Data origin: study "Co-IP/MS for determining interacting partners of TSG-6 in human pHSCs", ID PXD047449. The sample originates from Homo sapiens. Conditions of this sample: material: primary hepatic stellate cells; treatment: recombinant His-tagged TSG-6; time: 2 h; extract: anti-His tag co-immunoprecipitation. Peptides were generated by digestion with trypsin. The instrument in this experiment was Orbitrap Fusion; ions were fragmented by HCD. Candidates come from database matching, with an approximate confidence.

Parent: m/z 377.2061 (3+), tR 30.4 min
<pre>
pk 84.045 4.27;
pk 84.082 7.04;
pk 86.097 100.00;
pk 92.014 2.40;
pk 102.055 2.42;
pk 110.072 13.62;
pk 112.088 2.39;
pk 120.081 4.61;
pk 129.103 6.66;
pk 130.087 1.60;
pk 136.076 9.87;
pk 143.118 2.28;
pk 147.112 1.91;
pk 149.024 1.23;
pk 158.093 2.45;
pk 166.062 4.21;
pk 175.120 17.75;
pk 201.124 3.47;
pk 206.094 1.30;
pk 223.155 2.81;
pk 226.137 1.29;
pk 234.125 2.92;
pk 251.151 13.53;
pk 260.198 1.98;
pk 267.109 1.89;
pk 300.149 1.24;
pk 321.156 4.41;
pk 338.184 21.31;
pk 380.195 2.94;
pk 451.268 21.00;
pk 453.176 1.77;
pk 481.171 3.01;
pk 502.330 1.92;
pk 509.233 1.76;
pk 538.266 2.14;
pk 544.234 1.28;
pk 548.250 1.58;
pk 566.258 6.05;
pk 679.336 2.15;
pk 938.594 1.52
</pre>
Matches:
#1 LHEEGIIYR: very strong, 99%
Formula: C51H80N14O15
Calculated mass: 1128.5928 Da
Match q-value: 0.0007
Source protein: Valine--tRNA ligase (VARS1, P26640)
Protein positions: 462-470
Observed mass: 1128.596 Da
Order taken from the database: L1-H2
Peaks accounted for: 84.05 is immonium E-H2O, 86.10 is immonium L/I, 102.06 is immonium E, 110.07 is immonium H, 112.09 is immonium R-NH3, 136.08 is immonium Y, 158.09 is y1-NH3, 175.12 is y1, 223.16 is a2, 226.14 is y3(2+), 251.15 is b2, 267.11 is int. HE, 321.16 is y2-NH3, 338.18 is y2, 380.20 is b3, 451.27 is y3, 453.18 is int. HEEG, 509.23 is b4, 538.27 is a5, 548.25 is b5-H2O, 566.26 is b5, 679.34 is b6